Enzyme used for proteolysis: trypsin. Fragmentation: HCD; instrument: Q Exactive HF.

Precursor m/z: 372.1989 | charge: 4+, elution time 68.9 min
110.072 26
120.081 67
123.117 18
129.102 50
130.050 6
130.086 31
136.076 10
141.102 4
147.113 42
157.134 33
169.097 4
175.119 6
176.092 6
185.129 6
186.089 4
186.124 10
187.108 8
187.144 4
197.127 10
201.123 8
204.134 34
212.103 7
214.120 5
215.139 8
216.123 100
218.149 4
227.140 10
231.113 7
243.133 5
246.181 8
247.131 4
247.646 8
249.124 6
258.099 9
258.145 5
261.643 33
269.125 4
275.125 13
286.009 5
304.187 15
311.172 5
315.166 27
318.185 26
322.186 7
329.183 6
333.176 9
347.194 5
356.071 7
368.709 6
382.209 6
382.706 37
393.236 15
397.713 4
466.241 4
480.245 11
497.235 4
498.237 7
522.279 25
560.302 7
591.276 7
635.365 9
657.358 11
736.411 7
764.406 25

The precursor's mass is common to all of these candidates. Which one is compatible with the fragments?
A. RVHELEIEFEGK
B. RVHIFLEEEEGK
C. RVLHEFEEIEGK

Option A, RVHELEIEFEGK. The b and y ion matches total 11 for A, 4 for B and 5 for C.

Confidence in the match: 0.99
Labelled peaks: 120.081 -> b2-NH3++ | 129.102 -> y1-H2O | 147.113 -> y1 | 382.706 -> b6++ | 204.134 -> y2 | 261.643 -> b4++ | 130.086 -> y1-NH3 | 315.166 -> y3-H2O | 110.072 -> imm H | 318.185 -> b5++ | 522.279 -> b4 | 764.406 -> b6 | 393.236 -> b3 | 480.245 -> y4 | 186.124 -> y2-H2O | 635.365 -> b5 | 333.176 -> y3 | 187.108 -> y2-NH3 | 215.139 -> int EL-CO | 591.276 -> y5-H2O | 736.411 -> a6 | 243.133 -> int EL